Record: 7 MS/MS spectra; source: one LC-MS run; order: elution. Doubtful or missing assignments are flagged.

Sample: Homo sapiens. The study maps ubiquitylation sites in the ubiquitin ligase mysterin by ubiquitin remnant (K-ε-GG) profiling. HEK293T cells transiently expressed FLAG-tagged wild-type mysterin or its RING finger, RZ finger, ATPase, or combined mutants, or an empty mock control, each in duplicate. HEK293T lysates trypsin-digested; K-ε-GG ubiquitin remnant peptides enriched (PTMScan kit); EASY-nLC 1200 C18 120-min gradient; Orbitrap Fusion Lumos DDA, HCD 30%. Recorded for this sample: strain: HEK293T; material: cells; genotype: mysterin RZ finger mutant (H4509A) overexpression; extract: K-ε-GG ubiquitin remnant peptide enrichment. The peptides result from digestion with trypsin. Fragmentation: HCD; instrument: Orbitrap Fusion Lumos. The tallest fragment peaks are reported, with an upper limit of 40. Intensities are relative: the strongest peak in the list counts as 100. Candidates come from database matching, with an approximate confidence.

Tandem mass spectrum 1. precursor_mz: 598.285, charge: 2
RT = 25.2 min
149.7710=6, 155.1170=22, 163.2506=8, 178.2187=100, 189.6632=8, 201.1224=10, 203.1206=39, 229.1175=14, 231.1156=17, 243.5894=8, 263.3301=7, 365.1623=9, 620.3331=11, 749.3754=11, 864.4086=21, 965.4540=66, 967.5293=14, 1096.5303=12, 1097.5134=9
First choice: VMTDESGK(+114.04)SK (prob. 80%); or VMTDESGKSK(+114.04) (prob. 10%)
The fragments leave the site open.
Ion assignments (first sequence):
203.1206: a_2
231.1156: b_2
620.3331: y_5
749.3754: y_6
864.4086: y_7
965.4540: y_8

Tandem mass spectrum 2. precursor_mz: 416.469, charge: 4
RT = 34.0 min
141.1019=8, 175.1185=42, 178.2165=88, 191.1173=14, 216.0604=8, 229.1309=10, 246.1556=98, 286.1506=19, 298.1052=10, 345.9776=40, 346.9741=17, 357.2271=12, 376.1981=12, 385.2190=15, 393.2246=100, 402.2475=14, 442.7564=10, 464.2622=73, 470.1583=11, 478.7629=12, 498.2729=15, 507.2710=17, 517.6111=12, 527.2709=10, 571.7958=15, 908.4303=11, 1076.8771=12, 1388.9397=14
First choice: REVK(+114.04)KEEGEAFAR (prob. 55%); or REVKK(+114.04)EEGEAFAR (prob. 45%)
The fragments leave the site open.
Ion assignments (first sequence):
175.1185: y_1
229.1309: y_2-NH3
246.1556: y_2
286.1506: b_2
357.2271: a_3
376.1981: y_3-NH3
385.2190: b_3
393.2246: y_3
464.2622: y_4
507.2710: b_7++
527.2709: b_8-NH3++

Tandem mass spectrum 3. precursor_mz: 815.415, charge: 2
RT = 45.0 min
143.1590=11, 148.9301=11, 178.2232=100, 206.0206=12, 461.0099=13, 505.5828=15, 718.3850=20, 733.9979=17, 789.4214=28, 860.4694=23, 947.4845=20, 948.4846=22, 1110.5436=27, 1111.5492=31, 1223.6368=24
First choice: YATALYSAASK(+114.04)QNK (prob. 80%); or YATALYSAASKQNK(+114.04) (prob. 10%)
The fragments leave the site open.
Ion assignments (first sequence):
718.3850: y_5
789.4214: y_6
860.4694: y_7
947.4845: y_8
948.4846: y_8 isotope
1110.5436: y_9
1111.5492: y_9 isotope
1223.6368: y_10

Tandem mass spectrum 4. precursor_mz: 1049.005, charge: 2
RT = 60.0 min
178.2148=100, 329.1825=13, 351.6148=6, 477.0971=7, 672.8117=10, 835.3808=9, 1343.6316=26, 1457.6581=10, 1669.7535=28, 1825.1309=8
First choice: LSQVPDNPPDYQK(+114.04)YYR (prob. 90%)
Mods: a diglycine remnant of ubiquitin on K13
Ion assignments:
329.1825: b_3
835.3808: y_12++
1343.6316: y_9
1669.7535: y_12

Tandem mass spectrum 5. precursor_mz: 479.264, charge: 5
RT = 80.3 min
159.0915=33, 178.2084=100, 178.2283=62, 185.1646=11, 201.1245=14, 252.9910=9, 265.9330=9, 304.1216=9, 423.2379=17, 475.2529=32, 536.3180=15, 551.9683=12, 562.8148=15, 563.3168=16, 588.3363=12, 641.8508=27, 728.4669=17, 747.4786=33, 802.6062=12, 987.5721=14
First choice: HTIALWQFLSAHK(+114.04)SEQLLR (prob. 90%)
Mods: a diglycine remnant of ubiquitin on K13
Ion assignments:
159.0915: imm W
423.2379: b_4
536.3180: b_5
562.8148: y_8++
563.3168: y_8++ isotope
641.8508: y_10++
987.5721: y_7

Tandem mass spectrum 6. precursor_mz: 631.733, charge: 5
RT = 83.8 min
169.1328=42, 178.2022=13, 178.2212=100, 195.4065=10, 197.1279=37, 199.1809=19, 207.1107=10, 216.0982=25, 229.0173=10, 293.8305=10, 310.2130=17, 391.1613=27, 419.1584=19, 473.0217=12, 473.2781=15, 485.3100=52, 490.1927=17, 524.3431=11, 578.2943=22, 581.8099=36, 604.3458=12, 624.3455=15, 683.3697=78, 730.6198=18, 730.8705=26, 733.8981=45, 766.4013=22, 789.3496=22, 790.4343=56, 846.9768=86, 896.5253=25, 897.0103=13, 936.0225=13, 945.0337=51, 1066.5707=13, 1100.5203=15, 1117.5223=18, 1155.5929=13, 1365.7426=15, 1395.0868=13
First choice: ESGYAGK(+114.04)ISQMPVILTPLHFDRDPLQK (prob. 90%)
Mods: a diglycine remnant of ubiquitin on K7
Ion assignments:
169.1328: internal PV-CO
197.1279: internal PV
216.0982: internal SQ
310.2130: internal PVI
419.1584: b_4-H2O
485.3100: y_4
490.1927: b_5-H2O
524.3431: internal PVILT
578.2943: y_9++
683.3697: y_11++
733.8981: y_12++
766.4013: internal PLHFDR
789.3496: b_7-H2O
790.4343: y_13++
846.9768: y_14++
896.5253: y_15++
936.0225: y_16-H2O++
945.0337: y_16++
1117.5223: b_10-H2O
1155.5929: y_9
1365.7426: y_11

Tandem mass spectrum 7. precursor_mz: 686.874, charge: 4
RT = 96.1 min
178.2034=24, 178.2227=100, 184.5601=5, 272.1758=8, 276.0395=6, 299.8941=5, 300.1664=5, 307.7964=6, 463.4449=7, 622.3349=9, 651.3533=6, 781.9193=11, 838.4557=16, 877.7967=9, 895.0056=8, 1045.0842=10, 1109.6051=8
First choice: IWDLEGK(+114.04)IIVDELKQEVISTSSK (prob. 90%)
Mods: a diglycine remnant of ubiquitin on K7
Ion assignments:
272.1758: a_2
300.1664: b_2
622.3349: y_6
781.9193: y_14++
838.4557: y_15++
877.7967: y_22+++
895.0056: y_16++
1109.6051: b_18-H2O++